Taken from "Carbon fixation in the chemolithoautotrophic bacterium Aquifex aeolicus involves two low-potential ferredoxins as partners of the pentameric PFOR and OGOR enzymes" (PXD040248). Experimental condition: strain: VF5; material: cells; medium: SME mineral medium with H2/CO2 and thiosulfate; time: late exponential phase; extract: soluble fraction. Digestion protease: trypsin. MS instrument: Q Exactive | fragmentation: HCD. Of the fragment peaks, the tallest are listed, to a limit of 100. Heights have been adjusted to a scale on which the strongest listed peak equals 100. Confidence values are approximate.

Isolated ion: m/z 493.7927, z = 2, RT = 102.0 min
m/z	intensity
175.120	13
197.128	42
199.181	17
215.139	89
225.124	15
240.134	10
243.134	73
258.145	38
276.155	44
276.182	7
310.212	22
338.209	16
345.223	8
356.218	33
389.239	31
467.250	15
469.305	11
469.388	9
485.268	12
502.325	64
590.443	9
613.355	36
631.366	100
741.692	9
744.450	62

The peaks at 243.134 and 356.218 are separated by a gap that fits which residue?
Delta = 113.084; match: leucine or isoleucine (L/I) (residue mass 113.084).

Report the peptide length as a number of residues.
Peptide length = 8 residues.

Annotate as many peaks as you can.
276.155 y2, 389.239 y3, 502.325 y4, 631.366 y5, 744.450 y6, 243.134 b2, 356.218 b3, 258.145 y2-H2O, 613.355 y5-H2O, 225.124 b2-H2O, 338.209 b3-H2O, 467.250 b4-H2O, 215.139 a2, 469.305 int. LIEL

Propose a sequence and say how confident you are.
ELIELIEK (secure, 99%)

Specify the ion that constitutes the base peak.
For m/z 631.366, the assignment is y5: the last 5 residues (ELIEK), charge 1+.

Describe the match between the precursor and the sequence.
From the calculated m/z, 493.7921, an error of +1.3 ppm follows.